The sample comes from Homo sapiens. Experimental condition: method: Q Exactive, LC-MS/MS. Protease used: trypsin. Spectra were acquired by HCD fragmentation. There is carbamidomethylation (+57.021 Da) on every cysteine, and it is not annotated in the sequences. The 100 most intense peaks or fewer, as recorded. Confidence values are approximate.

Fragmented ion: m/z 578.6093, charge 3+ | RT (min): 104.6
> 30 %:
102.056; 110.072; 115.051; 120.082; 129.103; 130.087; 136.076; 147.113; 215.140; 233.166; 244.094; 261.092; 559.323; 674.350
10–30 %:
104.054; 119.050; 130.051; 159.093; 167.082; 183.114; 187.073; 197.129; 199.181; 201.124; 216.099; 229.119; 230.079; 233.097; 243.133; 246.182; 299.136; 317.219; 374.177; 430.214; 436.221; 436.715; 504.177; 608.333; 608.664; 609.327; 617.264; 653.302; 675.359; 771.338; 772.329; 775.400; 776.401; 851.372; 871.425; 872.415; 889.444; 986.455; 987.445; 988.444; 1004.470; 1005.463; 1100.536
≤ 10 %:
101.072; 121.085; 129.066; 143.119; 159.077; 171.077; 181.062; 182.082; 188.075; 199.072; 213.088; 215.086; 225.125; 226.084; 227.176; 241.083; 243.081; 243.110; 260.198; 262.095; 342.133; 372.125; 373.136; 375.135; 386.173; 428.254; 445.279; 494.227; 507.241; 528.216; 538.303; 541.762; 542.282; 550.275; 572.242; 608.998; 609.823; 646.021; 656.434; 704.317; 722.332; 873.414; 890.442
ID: GGEMEILN(deam)NTDNQGIK
Estimated confidence: 95%
Chemical formula: C70H116N20O29S; Intensity explained: 46%; From protein: Ras GTPase-activating-like protein IQGAP2 (IQGAP2, Q13576); Protein's organism: Homo sapiens; Order taken from the database: none
Fragment ions: 101.07 immonium Q, 102.06 immonium E, 104.05 immonium M, 115.05 b2+, 129.10 y1-H2O+, 130.09 y1-NH3+, 147.11 y1+, 216.10 a3+, 226.08 b3-H2O+, 244.09 b3+, 260.20 y2+, 317.22 y3+, 374.18 int MEI, 375.14 b4+, 428.25 y4-NH3+, 436.22 y8-H2O++, 436.72 y8-NH3++, 445.28 y4+, 494.23 y9-NH3++, 504.18 b5+, 550.28 y10-H2O++, 559.32 y5+, 617.26 b6+, 674.35 y6+, 675.36 y6+ isotope, 775.40 y7+, 776.40 y7+ isotope, 871.43 y8-H2O+, 872.42 y8-NH3+, 873.41 y8-NH3+ isotope, 889.44 y8+, 890.44 y8+ isotope, 986.46 y9-H2O+, 987.45 y9-NH3+, 988.44 y9-NH3+ isotope, 1004.47 y9+, 1100.54 y10-NH3+